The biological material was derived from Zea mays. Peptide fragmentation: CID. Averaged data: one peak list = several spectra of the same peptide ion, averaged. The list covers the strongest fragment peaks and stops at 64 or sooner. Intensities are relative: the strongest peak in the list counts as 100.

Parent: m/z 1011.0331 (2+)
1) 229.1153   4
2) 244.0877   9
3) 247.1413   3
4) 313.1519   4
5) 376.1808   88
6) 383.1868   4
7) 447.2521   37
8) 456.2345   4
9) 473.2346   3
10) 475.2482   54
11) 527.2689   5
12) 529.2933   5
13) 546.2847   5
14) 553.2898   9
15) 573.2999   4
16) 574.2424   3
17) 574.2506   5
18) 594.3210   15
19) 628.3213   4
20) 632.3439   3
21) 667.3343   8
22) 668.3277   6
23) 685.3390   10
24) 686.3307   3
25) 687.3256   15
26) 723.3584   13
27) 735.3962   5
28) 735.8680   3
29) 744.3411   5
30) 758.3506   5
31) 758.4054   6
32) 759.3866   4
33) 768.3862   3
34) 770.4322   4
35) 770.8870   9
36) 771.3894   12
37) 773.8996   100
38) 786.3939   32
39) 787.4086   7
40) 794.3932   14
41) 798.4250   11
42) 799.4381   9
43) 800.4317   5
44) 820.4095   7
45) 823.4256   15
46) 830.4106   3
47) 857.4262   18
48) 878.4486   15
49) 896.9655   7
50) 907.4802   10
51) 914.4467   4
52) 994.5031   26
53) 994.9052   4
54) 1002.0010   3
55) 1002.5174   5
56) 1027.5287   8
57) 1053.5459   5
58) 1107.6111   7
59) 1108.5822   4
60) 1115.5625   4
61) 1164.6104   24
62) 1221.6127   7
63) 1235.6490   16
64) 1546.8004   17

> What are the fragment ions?
229.12 = b2, 247.14 = int(FV), 376.18 = b3, 383.19 = int(PDVA), 447.25 = a4, 475.25 = b4, 553.29 = int(PDVAGL), 594.32 = y6, 687.33 = b6, 723.36 = y7, 758.41 = a7, 768.39 = b7-H2O, 773.90 = y16(2+), 786.39 = b7, 787.41 = b7 isotope, 794.39 = y8, 823.43 = y17(2+), 857.43 = b8, 896.97 = y18(2+), 907.48 = y9, 914.45 = b9, 994.50 = y10, 1002.00 = precursor-H2O(2+), 1002.52 = precursor-NH3(2+), 1027.53 = b10, 1164.61 = y12, 1235.65 = y13, 1546.80 = y16

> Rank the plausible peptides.
1. IDFVPDVAGLSLAESGGFVK - 0.99

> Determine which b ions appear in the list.
b2, b3, b4, b6, b7, b8, b9 and b10.

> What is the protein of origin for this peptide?
Fructokinase-2 (FRK2, Q6XZ78), residues 27 to 46.

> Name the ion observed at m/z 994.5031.
That's y10 at m/z 994.5031, in other words the last 10 residues (SLAESGGFVK), charge 1+.

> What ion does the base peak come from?
The ion y16(2+) gives the peak at m/z 773.8996; it corresponds to the last 16 residues (PDVAGLSLAESGGFVK), charge 2+.